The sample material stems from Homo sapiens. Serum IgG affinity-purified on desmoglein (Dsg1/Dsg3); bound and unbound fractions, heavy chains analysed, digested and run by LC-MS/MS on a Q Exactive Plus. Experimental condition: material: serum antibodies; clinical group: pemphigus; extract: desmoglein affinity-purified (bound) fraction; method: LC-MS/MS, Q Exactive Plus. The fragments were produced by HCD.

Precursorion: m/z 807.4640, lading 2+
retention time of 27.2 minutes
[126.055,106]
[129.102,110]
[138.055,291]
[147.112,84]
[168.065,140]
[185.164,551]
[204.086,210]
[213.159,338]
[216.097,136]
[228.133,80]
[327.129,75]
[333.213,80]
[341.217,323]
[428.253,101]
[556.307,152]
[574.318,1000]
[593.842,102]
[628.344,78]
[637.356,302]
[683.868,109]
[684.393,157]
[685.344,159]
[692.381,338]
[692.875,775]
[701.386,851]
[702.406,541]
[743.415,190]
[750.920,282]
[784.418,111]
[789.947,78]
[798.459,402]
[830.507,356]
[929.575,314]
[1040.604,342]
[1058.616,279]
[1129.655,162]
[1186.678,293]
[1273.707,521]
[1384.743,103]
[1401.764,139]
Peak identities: y(1)-H2O = 129.102, y(1) = 147.112, a(2) = 185.164, b(2) = 213.159, int QS = 216.097, int VQ = 228.133, y(3) = 333.213, b(3) = 341.217, b(4) = 428.253, b(6) = 556.307, y(6) = 574.318, y(12)(2+) = 593.842, y(13)(2+) = 637.356, b(7) = 685.344, y(14)-H2O(2+) = 692.381, y(14)-NH3(2+) = 692.875, y(14)(2+) = 701.386, y(7) = 702.406, y(15)(2+) = 750.920, b(8) = 784.418, precursor-H2O(2+) = 798.459, y(8) = 830.507, y(9) = 929.575, b(10) = 1040.604, y(10) = 1058.616, y(11) = 1129.655, y(12) = 1186.678, y(13) = 1273.707, y(14)-NH3 = 1384.743, y(14) = 1401.764
Peptide candidates:
* LVQSGAEVKKPGSSVK, confident, 99%
Mods: none
Theoretical neutral mass: 1612.9148 Da
Precursor error: -0.9 ppm
Matched intensity: 87%
Bond coverage: 12 of 15